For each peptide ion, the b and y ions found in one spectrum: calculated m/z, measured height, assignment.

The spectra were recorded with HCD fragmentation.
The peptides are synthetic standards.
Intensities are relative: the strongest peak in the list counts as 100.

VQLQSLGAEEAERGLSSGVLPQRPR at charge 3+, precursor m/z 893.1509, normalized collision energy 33
1225.6592 [66] [y23^2] | 1169.1171 [46] [y22^2] | 1105.0878 [68] [y21^2] | 1061.5718 [25] [y20^2] | 1061.5605 [25] [b21^2]
1005.0298 [60] [y19^2] | 976.5190 [17] [y18^2] | 876.4792 [14] [y16^2] | 834.9312 [8] [b16^2] | 711.9180 [11] [y13^2]
653.3842 [14] [y5] | 633.8675 [7] [y12^2] | 469.2769 [7] [b4] | 341.2183 [30] [b3] | 327.1957 [7] [y5^2]
228.1343 [100] [b2] | 175.1190 [11] [y1]

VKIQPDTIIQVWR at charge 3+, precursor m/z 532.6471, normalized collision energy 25
1136.6674 [3] [b10] | 1127.6207 [1] [y9] | 1030.5680 [1] [y8] | 1008.6088 [10] [b9] | 915.5411 [4] [y7]
895.5247 [67] [b8] | 814.4934 [5] [y6] | 782.4407 [40] [b7] | 748.9328 [1] [y12^2] | 701.4093 [69] [y5]
681.3930 [4] [b6] | 628.3433 [1] [y10^2] | 618.3715 [1] [b11^2] | 588.3253 [100] [y4] | 568.8373 [3] [b10^2]
564.3140 [15] [y9^2] | 504.8080 [5] [b9^2] | 469.3133 [12] [b4] | 460.2667 [44] [y3] | 448.2660 [7] [b8^2]
407.7503 [2] [y6^2] | 391.7240 [10] [b7^2] | 361.1983 [23] [y2] | 351.2083 [27] [y5^2] | 341.2547 [1] [b3]
341.2001 [2] [b6^2] | 294.6663 [5] [y4^2] | 230.6370 [2] [y3^2] | 228.1707 [3] [b2] | 175.1190 [6] [y1]

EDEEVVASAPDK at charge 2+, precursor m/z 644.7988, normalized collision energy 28
1044.5208 [9] [y10] | 930.4051 [8] [b9] | 915.4782 [10] [y9] | 786.4356 [29] [y8] | 772.3359 [9] [b7]
687.3672 [100] [y7] | 602.2304 [8] [b5] | 588.2988 [47] [y6] | 517.2617 [28] [y5] | 503.1620 [9] [b4]
430.2296 [15] [y4] | 374.1194 [11] [b3] | 359.1925 [29] [y3] | 344.1872 [17] [y7^2] | 245.0768 [15] [b2]
147.1128 [15] [y1]

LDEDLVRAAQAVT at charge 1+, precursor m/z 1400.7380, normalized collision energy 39
1281.6797 [6] [b12] | 1182.6113 [10] [b11] | 1172.6270 [32] [y11] | 1111.5742 [7] [b10] | 1043.5844 [12] [y10]
928.5574 [61] [y9] | 841.4414 [17] [b7] | 815.4734 [6] [y8] | 716.4050 [11] [y7] | 685.3403 [10] [b6]
586.2719 [34] [b5] | 473.1878 [100] [b4] | 358.1609 [42] [b3] | 229.1183 [51] [b2]

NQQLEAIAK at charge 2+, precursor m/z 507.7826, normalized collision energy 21
797.4152 [8] [b7] | 772.4564 [100] [y7] | 684.3311 [5] [b6] | 644.3978 [52] [y6] | 613.2940 [3] [b5]
531.3137 [29] [y5] | 484.2514 [6] [b4] | 450.7611 [12] [y8^2] | 402.2711 [14] [y4] | 371.1674 [14] [b3]
331.2340 [10] [y3] | 243.1088 [44] [b2] | 218.1499 [35] [y2] | 147.1128 [15] [y1]

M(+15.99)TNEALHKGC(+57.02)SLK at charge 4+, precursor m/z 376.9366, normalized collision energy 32
942.5189 [2] [y8] | 829.4349 [12] [y7] | 692.3760 [45] [y6] | 628.8244 [2] [y11^2] | 571.8030 [7] [y10^2]
564.2810 [59] [y5] | 507.2817 [22] [y9^2] | 492.1759 [6] [b4] | 471.7631 [26] [y8^2] | 415.2211 [100] [y7^2]
363.1333 [6] [b3] | 347.2289 [14] [y3] | 346.6916 [12] [y6^2] | 338.5235 [8] [y9^3] | 314.8445 [22] [y8^3]
277.1498 [13] [y7^3] | 260.1969 [11] [y2] | 249.0903 [8] [b2] | 147.1128 [44] [y1]